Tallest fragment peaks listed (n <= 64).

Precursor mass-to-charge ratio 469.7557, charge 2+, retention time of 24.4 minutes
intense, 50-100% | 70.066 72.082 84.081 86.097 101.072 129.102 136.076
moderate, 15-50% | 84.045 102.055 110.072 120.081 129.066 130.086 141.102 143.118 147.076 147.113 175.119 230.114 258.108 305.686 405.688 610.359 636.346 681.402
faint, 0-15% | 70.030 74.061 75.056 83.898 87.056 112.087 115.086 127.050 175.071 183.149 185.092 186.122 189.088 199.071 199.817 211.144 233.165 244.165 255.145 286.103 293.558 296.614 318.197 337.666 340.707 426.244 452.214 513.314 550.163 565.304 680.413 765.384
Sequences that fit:
* [+57.0215]-AEAPPLQR (more likely than not, 70%)
* AE[+57.0215]APPLQR (less likely, 15%)
Too few site-determining ions to place the modification firmly.
Protein's organism: Mus musculus; Neutral mass: 937.497 Da
Fragment matches, assuming the first: imm(P) 70.066 | imm(E-H2O) 84.045 | imm(L/I) 86.097 | a1 101.072 | imm(E) 102.055 | imm(R-NH3) 112.087 | b1 129.066 | y1 175.119 | a2 230.114 | b2 258.108 | y5²⁺ 305.686 | y4 513.314 | y5 610.359 | b6 636.346 | y6 681.402

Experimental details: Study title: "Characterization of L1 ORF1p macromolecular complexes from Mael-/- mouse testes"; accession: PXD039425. organism=Mus musculus. The protease here was trypsin. Data were collected with HCD fragmentation on Q Exactive.